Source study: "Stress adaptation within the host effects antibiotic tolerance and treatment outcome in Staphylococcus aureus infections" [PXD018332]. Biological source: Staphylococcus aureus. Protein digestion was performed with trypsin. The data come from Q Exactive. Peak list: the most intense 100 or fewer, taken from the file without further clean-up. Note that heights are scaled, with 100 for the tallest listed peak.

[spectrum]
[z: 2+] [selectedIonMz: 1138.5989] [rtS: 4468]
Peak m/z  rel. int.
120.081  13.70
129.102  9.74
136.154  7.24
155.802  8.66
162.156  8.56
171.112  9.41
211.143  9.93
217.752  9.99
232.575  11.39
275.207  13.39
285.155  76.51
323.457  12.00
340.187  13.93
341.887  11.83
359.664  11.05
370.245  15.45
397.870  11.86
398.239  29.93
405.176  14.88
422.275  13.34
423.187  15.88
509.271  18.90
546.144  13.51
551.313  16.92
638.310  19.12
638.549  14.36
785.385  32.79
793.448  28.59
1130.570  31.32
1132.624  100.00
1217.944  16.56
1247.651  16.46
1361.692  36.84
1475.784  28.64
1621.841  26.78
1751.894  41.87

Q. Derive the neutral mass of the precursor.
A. Result 2275.183 Da; calc: (m/z − 1.00728) × 2.

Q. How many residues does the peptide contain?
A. It contains 19 residues.

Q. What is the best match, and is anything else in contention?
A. VANIQEFLNDPLEIEEFKK
How sure: confident

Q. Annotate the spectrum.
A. y2 (275.21); y3 (422.28); y4 (551.31); y6 (793.45); y9 (1132.62); y10 (1247.65); y11 (1361.69); y13 (1621.84); b2 (171.11); b3 (285.16); b4 (398.24); y1-18 (129.10); b5-17 (509.27); b6-17 (638.31); b7-17 (785.39); a4 (370.25); int(PL) (211.14); int(PLE) (340.19); int(QEF) (405.18); F immonium (120.08)

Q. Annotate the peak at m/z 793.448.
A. m/z 793.448 is due to y6, that is, the last 6 residues (IEEFKK), charge 1+.